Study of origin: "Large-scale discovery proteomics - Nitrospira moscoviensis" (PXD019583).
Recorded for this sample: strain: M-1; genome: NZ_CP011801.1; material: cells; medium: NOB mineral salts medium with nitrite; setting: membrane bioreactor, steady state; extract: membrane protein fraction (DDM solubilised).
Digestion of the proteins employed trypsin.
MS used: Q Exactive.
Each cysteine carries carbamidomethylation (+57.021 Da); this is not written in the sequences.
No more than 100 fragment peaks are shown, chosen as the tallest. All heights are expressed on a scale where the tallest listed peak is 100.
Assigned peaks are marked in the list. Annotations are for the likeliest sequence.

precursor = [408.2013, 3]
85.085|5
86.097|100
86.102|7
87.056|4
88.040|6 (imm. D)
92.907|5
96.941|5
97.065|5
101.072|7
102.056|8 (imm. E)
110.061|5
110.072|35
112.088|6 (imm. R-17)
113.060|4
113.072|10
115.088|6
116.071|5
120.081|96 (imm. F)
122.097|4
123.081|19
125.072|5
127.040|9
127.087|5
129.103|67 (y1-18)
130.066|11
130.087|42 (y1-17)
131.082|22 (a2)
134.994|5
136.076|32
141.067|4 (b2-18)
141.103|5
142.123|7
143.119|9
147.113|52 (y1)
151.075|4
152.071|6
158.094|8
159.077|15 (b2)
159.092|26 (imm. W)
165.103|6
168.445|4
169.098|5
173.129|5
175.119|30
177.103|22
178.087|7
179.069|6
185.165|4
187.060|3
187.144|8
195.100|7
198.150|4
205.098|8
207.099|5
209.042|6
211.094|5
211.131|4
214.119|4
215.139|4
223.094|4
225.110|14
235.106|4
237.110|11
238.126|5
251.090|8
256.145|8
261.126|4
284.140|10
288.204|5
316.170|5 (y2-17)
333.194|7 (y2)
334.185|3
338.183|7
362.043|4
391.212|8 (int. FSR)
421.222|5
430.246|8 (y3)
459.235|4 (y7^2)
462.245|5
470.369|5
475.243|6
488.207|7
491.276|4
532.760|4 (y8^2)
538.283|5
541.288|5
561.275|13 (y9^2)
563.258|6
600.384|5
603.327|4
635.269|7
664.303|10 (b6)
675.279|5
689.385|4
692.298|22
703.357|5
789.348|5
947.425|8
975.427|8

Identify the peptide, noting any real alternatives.
TGFSRDEPWK, 0.99